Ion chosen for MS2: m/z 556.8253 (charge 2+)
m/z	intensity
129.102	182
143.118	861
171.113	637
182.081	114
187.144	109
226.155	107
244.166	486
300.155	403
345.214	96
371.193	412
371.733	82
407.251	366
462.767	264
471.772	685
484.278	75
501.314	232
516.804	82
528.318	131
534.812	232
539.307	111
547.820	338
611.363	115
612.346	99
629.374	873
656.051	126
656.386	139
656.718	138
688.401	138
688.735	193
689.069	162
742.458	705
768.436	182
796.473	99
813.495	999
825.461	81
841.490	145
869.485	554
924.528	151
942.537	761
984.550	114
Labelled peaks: {"244.17": "y2", "345.21": "y3", "501.31": "y4", "629.37": "y5", "742.46": "y6", "371.73": "y6 2+", "813.50": "y7", "407.25": "y7 2+", "942.54": "y8", "471.77": "y8 2+", "528.32": "y9 2+", "171.11": "b2", "300.16": "b3", "371.19": "b4", "484.28": "b5", "768.44": "b7", "869.49": "b8", "129.10": "y1-H2O", "226.16": "y2-H2O", "611.36": "y5-H2O", "796.47": "y7-NH3", "924.53": "y8-H2O", "462.77": "y8-H2O 2+", "143.12": "a2", "841.49": "a8", "547.82": "p-H2O 2+"}
Top candidate: GLEAIQRTPK (99%)
Chemical formula: C48H85N15O15 | Precursor error: +1.0 ppm | Explained intensity: 84% | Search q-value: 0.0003 | From protein: Beta-2-microglobulin (B2M, P61769) | Taxon: Homo sapiens | Order not fixed by the main ion series: P9-K10

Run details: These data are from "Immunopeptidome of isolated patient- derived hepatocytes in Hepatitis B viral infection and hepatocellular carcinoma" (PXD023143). The material is from Homo sapiens. Sample conditions: extract: HLA-I bound peptides (immunoprecipitation). Which protease was used? None; the peptides were measured undigested. MS/MS on Orbitrap Fusion Lumos, fragmentation by HCD.